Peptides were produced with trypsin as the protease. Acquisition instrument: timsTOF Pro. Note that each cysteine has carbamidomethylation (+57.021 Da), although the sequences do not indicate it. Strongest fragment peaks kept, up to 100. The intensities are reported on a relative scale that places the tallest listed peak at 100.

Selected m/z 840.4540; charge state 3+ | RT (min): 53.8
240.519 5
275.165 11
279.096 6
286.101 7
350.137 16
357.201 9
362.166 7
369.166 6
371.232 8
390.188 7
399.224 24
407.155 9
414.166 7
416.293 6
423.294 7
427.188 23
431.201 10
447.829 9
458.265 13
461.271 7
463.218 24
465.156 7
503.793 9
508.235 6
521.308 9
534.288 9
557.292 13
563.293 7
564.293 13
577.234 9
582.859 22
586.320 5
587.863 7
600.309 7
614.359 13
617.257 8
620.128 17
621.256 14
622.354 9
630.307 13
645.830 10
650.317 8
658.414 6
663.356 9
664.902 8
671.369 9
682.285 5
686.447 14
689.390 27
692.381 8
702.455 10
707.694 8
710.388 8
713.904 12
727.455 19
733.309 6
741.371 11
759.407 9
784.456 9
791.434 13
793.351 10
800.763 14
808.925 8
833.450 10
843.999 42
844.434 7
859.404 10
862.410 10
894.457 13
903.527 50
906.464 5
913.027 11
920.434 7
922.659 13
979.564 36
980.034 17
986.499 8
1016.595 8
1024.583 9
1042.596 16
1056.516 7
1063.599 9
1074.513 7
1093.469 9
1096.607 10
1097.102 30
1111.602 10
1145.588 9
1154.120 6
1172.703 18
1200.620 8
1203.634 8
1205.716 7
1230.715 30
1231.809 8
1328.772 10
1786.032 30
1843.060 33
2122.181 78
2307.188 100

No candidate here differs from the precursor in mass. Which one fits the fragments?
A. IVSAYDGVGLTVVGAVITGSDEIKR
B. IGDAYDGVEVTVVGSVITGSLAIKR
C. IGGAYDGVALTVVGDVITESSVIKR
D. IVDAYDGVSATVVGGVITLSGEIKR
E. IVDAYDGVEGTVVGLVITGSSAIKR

D

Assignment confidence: fairly confident, 90%
Peak annotations: y23 (2307.19), y8 (903.53), y17++ (844.00), y20++ (979.56), y19 (1843.06), y18 (1786.03), y6 (689.39), b4 (399.22), y11 (1172.70), int(DAY) (350.14), y19-H2O++ (913.03), y13 (1328.77), y22++ (1096.61), y7-H2O (784.46), y23-NH3++ (1145.59), int(AYDG) (407.16), y9 (1016.60), y24++ (1203.63), y13++ (664.90), b9 (920.43), b11-H2O (1074.51), y3 (416.29), y23++ (1154.12)